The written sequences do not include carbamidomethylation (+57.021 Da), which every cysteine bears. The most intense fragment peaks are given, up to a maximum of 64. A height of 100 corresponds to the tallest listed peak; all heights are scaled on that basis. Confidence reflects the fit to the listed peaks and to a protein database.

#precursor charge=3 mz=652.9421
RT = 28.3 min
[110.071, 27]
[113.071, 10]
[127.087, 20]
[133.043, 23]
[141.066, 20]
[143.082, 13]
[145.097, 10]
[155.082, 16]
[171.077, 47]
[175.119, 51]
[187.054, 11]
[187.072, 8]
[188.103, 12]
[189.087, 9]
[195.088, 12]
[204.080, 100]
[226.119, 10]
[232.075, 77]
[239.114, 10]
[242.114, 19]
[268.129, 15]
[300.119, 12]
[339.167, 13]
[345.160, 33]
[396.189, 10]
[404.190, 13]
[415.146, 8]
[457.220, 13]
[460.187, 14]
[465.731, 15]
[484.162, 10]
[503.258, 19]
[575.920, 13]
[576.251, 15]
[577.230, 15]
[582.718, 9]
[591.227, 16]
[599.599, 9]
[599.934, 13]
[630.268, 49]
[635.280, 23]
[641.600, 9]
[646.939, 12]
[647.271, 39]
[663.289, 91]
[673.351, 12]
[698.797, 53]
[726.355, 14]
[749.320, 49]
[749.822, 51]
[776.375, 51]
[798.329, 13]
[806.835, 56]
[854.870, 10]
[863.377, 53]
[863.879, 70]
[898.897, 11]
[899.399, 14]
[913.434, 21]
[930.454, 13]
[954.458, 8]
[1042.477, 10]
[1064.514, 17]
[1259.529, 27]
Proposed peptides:
1. CALN[+0.9840]THGCEHICVNDR [99%]
Monoisotopic mass: 1955.8037 Da | Explained intensity: 75% | Cleavages seen: 13 of 15 | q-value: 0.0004 | Source protein: Matrilin-3 (MATN3, O15232) | Location: 310-325 | Organism: Homo sapiens | Neutral mass: 1955.804 Da
Peak identities: {"a2": 204.080, "y5": 663.289, "b2": 232.075, "y14(2+) iso1": 863.879, "y13(2+)": 806.835, "y11(2+)": 698.797, "y14(2+)": 863.377, "y1": 175.119, "y6": 776.375, "y12(2+) iso1": 749.822, "y12(2+)": 749.320, "y10(2+)": 630.268, "prec-NH3(3+)": 647.271, "b3": 345.160, "Imm-H": 110.071, "y10": 1259.529, "a1": 133.043, "y7": 913.434, "y4": 503.258, "b10(2+)": 591.227, "y14(3+) iso1": 576.251, "y15(2+) iso1": 899.399, "b4": 460.187, "y3": 404.190, "y14(3+)": 575.920, "y7(2+)": 457.220, "y13-NH3(2+)": 798.329, "y15(3+) iso1": 599.934, "prec-H2O(3+)": 646.939, "internal HG": 195.088, "y15(2+)": 898.897, "internal HGCE": 484.162, "internal TH": 239.114, "y14-NH3(2+)": 854.870, "y8": 1042.477, "y15(3+)": 599.599, "b10-NH3(2+)": 582.718}

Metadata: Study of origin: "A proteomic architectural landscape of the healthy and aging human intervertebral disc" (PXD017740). Sample source (organism): Homo sapiens. Conditions of this sample: material: intervertebral disc; extract: 4M guanidine hydrochloride extract, tryptic peptides; fraction: high pH reversed-phase fraction 2. Digestion enzyme: trypsin. Acquisition: HCD on Orbitrap Fusion Lumos.